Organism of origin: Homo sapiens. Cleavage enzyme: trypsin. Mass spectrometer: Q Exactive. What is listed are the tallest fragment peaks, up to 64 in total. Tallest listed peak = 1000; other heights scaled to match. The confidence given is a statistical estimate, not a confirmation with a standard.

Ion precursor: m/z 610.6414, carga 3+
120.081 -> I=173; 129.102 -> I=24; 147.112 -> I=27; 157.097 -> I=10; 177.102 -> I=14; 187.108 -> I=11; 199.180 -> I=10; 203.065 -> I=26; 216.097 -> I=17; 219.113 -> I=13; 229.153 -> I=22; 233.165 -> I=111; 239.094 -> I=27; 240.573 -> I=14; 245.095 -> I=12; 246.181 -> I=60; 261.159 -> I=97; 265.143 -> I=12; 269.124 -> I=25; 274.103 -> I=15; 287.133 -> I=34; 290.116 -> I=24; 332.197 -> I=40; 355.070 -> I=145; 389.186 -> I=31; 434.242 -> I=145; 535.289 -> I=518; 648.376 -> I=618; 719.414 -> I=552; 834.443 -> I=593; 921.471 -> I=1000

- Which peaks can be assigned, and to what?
  147.112 (y1 +K) | 246.181 (y2 +V) | 434.242 (y4 +GM) | 535.289 (y5 +T) | 648.376 (y6 +L) | 719.414 (y7 +A) | 834.443 (y8 +D) | 921.471 (y9 +S) | 261.159 (b2 +IF) | 332.197 (b3 +A) | 129.102 (y1-H2O) | 229.153 (y2-NH3) | 233.165 (a2) | 203.065 (int SD) | 216.097 (int SQ) | 219.113 (int FA) | 269.124 (int ASQ-H2O) | 274.103 (int SDA) | 287.133 (int ASQ) | 290.116 (int TGM) | 389.186 (int TGMV) | 120.081 (imm. F)

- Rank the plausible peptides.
  IFASQASGFSDALTGMVK, confident